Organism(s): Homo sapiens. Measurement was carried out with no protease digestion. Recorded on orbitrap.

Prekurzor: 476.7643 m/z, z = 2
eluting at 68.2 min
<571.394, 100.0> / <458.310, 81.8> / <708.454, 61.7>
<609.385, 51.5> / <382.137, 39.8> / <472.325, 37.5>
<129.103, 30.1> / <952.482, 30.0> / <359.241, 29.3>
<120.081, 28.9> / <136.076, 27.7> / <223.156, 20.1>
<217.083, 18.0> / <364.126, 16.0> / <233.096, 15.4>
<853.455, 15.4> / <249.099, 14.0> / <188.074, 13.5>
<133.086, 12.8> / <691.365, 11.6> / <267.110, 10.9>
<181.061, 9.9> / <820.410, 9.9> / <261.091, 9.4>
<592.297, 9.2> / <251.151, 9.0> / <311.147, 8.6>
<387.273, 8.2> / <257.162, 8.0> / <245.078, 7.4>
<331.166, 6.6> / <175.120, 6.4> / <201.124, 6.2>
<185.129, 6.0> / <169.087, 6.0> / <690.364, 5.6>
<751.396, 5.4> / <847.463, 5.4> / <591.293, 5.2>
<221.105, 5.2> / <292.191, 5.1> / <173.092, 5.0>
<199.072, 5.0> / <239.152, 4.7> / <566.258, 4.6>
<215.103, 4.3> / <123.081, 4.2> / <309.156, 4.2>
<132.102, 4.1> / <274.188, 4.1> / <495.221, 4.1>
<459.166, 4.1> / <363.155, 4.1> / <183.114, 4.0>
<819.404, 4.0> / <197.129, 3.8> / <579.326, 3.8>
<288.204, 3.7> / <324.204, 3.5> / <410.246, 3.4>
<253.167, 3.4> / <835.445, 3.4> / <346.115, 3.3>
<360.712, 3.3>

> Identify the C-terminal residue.
It is valine (V).

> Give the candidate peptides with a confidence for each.
DEHIALRV, probability 99%

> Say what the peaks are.
274.188 → y2
387.273 → y3
458.310 → y4
571.394 → y5
708.454 → y6
245.078 → b2
382.137 → b3
495.221 → b4
566.258 → b5
835.445 → b7
257.162 → y2-NH3
410.246 → y7-H2O^2+
364.126 → b3-H2O
331.166 → b6-H2O^2+
217.083 → a2
185.129 → internal-IA
223.156 → internal-HI-CO
249.099 → internal-EH-H2O
251.151 → internal-HI
267.110 → internal-EH

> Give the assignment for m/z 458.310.
That peak, m/z 458.310, is y4: the last 4 residues (ALRV), charge 1+.